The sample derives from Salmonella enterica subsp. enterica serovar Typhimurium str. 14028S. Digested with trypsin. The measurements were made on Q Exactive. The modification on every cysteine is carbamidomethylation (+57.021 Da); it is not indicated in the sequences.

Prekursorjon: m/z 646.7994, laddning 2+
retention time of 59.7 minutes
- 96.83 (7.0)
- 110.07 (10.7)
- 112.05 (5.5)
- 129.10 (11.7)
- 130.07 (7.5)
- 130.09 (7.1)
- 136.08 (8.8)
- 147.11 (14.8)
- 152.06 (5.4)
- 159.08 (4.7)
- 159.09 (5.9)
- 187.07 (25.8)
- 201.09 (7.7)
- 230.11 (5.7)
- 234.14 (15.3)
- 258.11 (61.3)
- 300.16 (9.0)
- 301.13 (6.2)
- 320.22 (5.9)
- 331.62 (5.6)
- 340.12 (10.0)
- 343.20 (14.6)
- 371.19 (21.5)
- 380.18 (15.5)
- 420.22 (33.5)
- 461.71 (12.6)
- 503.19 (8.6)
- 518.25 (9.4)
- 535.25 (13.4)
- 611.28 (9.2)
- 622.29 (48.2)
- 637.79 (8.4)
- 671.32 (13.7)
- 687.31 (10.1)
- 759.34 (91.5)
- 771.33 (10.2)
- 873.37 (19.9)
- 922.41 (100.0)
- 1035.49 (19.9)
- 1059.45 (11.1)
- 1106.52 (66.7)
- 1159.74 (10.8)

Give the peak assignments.
y_1 +K = 147.11 | y_2 +S = 234.14 | y_3 +W = 420.22 | y_4 +D = 535.25 | y_5 +S = 622.29 | y_6 +H = 759.34 | y_6 2+ = 380.18 | y_7 +Y = 922.41 | y_7 2+ = 461.71 | y_8 +L = 1035.49 | y_8 2+ = 518.25 | y_9 +A = 1106.52 | y_10 2+ +D = 611.28 | b_2 +AD = 187.07 | b_3 +A = 258.11 | b_4 +L = 371.19 | b_6 +YH = 671.32 | b_8 +SD = 873.37 | b_9 +W = 1059.45 | y_1-H2O = 129.10 | y_1-NH3 = 130.09 | a_2 = 159.08 | a_3 = 230.11 | a_4 = 343.20 | precursor-H2O 2+ = 637.79 | internal-YH = 301.13 | internal-HSD = 340.12 | internal-YHSD = 503.19 | immonium H = 110.07 | immonium Y = 136.08 | immonium W = 159.09

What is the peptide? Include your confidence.
ADALYHSDWSK [0.99]

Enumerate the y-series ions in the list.
y1, y2, y3, y4, y5, y6, y7, y8, y9 and y10.

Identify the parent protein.
NAD-dependent aldehyde dehydrogenase (STM14_5430, A0A0F6BB58, Salmonella typhimurium), residues 32 to 42 (other genes whose proteins hold it: 40).

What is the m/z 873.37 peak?
That's b_8 at m/z 873.37, in other words the first 8 residues (ADALYHSD), charge 1+.